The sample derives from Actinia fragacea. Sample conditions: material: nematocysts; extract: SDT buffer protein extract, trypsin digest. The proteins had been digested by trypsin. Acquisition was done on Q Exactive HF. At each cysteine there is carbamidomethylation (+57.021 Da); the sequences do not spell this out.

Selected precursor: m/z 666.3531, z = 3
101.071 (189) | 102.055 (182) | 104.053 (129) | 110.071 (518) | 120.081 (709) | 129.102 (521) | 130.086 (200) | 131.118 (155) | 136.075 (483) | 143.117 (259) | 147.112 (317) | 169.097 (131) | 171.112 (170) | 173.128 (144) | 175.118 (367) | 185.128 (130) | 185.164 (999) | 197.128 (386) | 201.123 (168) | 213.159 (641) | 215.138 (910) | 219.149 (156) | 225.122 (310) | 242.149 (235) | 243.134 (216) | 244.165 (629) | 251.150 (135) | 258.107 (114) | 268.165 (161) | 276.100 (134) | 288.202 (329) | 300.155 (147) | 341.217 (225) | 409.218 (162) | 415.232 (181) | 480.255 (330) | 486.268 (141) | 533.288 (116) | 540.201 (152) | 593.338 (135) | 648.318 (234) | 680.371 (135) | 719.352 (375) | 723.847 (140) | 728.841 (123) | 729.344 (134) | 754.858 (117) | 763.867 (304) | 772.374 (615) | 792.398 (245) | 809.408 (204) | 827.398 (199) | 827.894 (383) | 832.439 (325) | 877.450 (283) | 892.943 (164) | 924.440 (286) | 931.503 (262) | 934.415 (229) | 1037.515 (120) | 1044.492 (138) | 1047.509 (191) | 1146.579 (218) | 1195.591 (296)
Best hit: LVLQPNHGTIDESLAAYR [firm]
PTMs: none
Chemical formula: C88H141N25O28
Monoisotopic mass: 1996.0378 Da
Backbone bonds with an ion: 12 of 17
Observed mass: 1996.037 Da
Identified fragments: {"101.071": "immonium Q", "102.055": "immonium E", "110.071": "immonium H", "136.075": "immonium Y", "175.118": "y1+", "185.164": "a2+", "213.159": "b2+", "341.217": "int VLQ", "409.218": "y3+", "480.255": "y4+", "593.338": "y5+", "680.371": "y6+", "723.847": "y13++", "763.867": "y14-NH3++", "772.374": "y14++", "809.408": "y7+", "827.398": "y15-H2O++", "827.894": "y15-NH3++", "892.943": "y16++", "924.440": "y8+", "1037.515": "y9+", "1195.591": "y11+"}